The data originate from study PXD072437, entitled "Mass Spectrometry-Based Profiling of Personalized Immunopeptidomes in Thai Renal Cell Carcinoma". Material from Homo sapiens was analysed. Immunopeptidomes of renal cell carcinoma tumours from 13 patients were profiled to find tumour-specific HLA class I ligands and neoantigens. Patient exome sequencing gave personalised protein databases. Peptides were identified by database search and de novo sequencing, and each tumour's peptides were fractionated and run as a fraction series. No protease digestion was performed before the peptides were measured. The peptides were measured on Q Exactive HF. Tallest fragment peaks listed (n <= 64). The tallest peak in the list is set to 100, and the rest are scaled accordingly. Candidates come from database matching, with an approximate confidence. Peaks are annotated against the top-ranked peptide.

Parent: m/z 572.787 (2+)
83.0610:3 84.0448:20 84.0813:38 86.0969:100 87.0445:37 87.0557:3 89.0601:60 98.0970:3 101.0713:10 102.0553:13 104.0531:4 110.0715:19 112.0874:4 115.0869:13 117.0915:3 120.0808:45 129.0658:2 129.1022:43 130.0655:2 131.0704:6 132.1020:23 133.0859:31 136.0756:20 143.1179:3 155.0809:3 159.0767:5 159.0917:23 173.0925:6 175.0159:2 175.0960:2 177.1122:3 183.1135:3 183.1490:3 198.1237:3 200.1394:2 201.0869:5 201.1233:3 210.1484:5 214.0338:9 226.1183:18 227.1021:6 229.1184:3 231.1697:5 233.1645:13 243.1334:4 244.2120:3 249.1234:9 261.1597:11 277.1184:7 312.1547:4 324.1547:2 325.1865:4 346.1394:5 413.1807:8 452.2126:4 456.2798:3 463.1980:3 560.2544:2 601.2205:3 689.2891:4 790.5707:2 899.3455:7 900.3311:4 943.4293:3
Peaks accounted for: imm. E-H2O 84.0448; imm. L/I 86.0969; imm. Q 101.0713; imm. E 102.0553; imm. F 120.0808; y1 132.1020; imm. W 159.0917; y2 231.1697; a2 249.1234; b2 277.1184; int. PEP 324.1547; int. PQV 325.1865; int. EWP 413.1807; int. PEPQ 452.2126; y4 456.2798; b3 463.1980; b4 560.2544; b5 689.2891
Rank 1: FEWPEPQVL (firm)
Molecular formula: C56H77N11O15
Share of listed intensity explained: 40%
Source protein: NAD(+) hydrolase SARM1 (SARM1, Q6SZW1)
Residues: 660-668
Organism: Homo sapiens
Neutral mass: 1143.559 Da
Residues the ladder does not order: F1-E2, P6-Q7